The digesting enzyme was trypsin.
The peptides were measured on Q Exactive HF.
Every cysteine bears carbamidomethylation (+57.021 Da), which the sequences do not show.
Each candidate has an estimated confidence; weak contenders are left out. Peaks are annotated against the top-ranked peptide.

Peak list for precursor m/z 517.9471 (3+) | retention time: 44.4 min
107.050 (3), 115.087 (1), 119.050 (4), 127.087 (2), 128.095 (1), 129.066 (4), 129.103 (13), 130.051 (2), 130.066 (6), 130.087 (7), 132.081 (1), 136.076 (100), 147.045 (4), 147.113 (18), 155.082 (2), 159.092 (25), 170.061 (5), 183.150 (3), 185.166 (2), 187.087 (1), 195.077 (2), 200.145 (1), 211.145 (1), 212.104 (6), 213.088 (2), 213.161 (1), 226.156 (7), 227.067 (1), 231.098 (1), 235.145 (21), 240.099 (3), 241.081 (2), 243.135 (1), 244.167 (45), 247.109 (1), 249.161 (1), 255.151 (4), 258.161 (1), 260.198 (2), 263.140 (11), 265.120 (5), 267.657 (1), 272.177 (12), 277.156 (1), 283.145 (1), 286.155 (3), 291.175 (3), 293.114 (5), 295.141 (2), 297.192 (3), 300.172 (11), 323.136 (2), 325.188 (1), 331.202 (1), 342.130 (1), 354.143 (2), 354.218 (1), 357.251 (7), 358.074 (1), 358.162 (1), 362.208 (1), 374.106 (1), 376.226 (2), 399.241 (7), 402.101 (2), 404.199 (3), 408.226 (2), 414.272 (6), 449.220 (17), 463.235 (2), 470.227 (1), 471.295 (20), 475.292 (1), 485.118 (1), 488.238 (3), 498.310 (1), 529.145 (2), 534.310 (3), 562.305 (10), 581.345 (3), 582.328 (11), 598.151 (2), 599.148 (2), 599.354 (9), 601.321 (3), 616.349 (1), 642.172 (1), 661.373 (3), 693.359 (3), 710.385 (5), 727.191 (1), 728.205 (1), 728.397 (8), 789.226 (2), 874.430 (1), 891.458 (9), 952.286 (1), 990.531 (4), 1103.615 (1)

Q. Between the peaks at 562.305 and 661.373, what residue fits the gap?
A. Observed difference: 99.068. Matching residue: valine (V). Residue mass: 99.068.

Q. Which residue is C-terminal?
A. K = lysine.

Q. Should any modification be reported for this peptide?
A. None to report.

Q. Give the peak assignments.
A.
m/z 147.113: y_1 +K
m/z 260.198: y_2 +L
m/z 357.251: y_3 +P
m/z 414.272: y_4 +G
m/z 471.295: y_5 +G
m/z 599.354: y_6 +Q
m/z 728.397: y_7 +E
m/z 891.458: y_8 +Y
m/z 990.531: y_9 +V
m/z 1103.615: y_10 +L
m/z 263.140: b_2 +YV
m/z 449.220: b_3 +W
m/z 562.305: b_4 +L
m/z 661.373: b_5 +V
m/z 129.103: y_1-H2O
m/z 130.087: y_1-NH3
m/z 582.328: y_6-NH3
m/z 710.385: y_7-H2O
m/z 874.430: y_8-NH3
m/z 235.145: a_2
m/z 534.310: a_4
m/z 127.087: internal GP-CO
m/z 155.082: internal GP
m/z 183.150: internal PL-CO
m/z 185.166: internal LV-CO
m/z 211.145: internal PL
m/z 212.104: internal GGP
m/z 213.161: internal LV
m/z 258.161: internal VW-CO
m/z 265.120: internal YE-CO
m/z 272.177: internal WL-CO
m/z 286.155: internal VW
m/z 293.114: internal YE
m/z 300.172: internal WL
m/z 325.188: internal GGPL
m/z 376.226: internal LVY
m/z 399.241: internal VWL
m/z 498.310: internal VWLV
m/z 136.076: imm. Y
m/z 159.092: imm. W

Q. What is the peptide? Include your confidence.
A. YVWLVYEQGGPLK - 99%

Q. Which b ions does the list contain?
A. b2, b3, b4 and b5.

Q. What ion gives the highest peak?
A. m/z 136.076, ion imm. Y, the immonium ion of tyrosine.